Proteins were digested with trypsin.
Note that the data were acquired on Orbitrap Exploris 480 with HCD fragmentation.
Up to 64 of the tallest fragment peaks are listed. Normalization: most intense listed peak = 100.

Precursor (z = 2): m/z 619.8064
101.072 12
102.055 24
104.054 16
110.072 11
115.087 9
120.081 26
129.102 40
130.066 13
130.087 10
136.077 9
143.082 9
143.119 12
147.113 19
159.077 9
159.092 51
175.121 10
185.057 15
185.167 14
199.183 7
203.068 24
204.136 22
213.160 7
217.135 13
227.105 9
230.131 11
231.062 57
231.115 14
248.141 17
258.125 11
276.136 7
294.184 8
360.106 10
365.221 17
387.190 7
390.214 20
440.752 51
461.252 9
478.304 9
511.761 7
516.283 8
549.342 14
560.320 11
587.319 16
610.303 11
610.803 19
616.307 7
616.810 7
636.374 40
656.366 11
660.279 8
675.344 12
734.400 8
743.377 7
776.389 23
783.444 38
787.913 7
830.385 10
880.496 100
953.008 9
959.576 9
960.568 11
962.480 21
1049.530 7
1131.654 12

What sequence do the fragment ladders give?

The 2+ precursor at m/z 619.8064 corresponds to a neutral mass of 1237.598 Da.

y ions, from the C-terminus, starting at water plus a proton (19.018):
y1 147.113: +128.095 = K
y2 294.184: +147.071 = F
y3 365.221: +71.037 = A
y4 478.304: +113.083 = L/I
y5 549.342: +71.038 = A
y6 636.374: +87.032 = S
y7 783.444: +147.070 = F
y8 880.496: +97.052 = P
From the last y ion up to MH+: 358.11 = a gap, not read here

Partial sequence: [358.11]PFSALAFK. L stands for leucine or isoleucine, which have the same mass.

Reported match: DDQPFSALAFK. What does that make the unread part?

Gap 358.11 -> DDQ (358.112)
Total: 1237.598 Da calculated, 1237.598 Da from the precursor.

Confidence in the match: confident
Ions assigned: immonium Q at 101.072; immonium F at 120.081; y1-H2O at 129.102; y1-NH3 at 130.087; y1 at 147.113; int(SA) at 159.077; a2 at 203.068; b2 at 231.062; y2 at 294.184; y3 at 365.221; y8++ at 440.752; y4 at 478.304; int(PFSAL) at 516.283; y5 at 549.342; int(PFSALA) at 587.319; precursor-H2O++ at 610.803; y6 at 636.374; y7 at 783.444; y8 at 880.496